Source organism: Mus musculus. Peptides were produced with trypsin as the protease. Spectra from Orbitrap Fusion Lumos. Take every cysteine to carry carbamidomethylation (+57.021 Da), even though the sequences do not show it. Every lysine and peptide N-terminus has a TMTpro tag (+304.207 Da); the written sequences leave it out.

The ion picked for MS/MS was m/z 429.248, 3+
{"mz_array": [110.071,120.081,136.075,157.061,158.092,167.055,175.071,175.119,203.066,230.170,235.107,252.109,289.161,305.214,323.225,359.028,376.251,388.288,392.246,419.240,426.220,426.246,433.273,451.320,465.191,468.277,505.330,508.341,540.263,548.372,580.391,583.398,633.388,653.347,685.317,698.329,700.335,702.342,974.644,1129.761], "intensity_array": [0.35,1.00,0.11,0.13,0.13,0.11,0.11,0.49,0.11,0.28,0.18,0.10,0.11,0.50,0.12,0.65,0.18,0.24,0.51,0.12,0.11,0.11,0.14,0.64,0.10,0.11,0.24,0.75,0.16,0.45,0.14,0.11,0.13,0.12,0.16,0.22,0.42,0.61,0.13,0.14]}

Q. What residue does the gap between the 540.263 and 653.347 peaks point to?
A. The spacing of 113.084 matches leucine or isoleucine (L/I), whose residue mass is 113.084.

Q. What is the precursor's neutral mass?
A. Neutral mass: 1284.722 Da; formula: (m/z − 1.00728) × 3.

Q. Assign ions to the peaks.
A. imm H (110.07), y1-NH3 (158.09), y1 (175.12), y2 (289.16), intact tag (305.21), b1 (392.25), y3 (426.22), b2 (505.33), y4 (540.26), b3 (633.39), y5 (653.35)

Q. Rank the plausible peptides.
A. SLQLNHNR
Match probability: 99%
Also possible: none

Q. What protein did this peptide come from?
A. Immunoglobulin superfamily containing leucine-rich repeat protein (Islr, Q6GU68), residues 150 to 157.